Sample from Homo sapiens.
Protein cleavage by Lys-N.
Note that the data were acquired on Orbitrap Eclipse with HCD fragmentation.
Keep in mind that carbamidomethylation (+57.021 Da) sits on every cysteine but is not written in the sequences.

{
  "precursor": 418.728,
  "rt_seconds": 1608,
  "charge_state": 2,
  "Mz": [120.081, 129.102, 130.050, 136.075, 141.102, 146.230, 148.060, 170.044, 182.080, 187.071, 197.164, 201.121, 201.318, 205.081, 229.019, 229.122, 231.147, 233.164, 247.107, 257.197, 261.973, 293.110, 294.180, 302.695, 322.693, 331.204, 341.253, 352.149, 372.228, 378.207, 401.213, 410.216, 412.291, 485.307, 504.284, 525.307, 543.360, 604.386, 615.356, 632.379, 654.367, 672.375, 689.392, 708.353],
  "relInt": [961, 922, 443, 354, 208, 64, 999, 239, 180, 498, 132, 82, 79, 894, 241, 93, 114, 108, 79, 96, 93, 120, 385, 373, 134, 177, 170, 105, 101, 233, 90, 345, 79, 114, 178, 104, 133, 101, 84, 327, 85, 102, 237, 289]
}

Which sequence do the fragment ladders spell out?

The neutral mass calculated from the precursor m/z 418.728 and charge 2+ is 835.441 Da.

y ions read from the C-terminal end; the starting point is water plus a proton (19.018):
y1 148.060: +129.042 = E
y2 205.081: +57.021 = G
y3 352.149: +147.068 = F
y ion 708.353: +356.204 = residues left unassigned
From the final y ion to the full peptide (MH+): 128.10 = K

b ladder (N-terminus first), start = proton (1.007):
b2 257.197: +256.190 = maybe K + K
b3 372.228: +115.031 = D
b4 485.307: +113.079 = L/I
b5 632.379: +147.072 = F
b6 689.392: +57.013 = G
Interval from the last b ion to the full peptide (MH+ less H2O): 129.05 = E

Across the two ladders, b 257.197 to the complement of y 708.353: 128.09 = K

The matching sequence is KKDLFGE, which has a calculated mass of 835.444 Da. The steps do not tell L from I, so the letters chosen there are not shown by the ladders.

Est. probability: 99%
Assigned peaks: Imm-F at 120.08; y1-H2O at 130.05; y1 at 148.06; y2-H2O at 187.07; y2 at 205.08; b2 at 257.20; y3 at 352.15; b3 at 372.23; p-NH3++ at 410.22; b4 at 485.31; int(KDLF) at 504.28; b5-NH3 at 615.36; b5 at 632.38; b6-NH3 at 672.38; b6 at 689.39; y6 at 708.35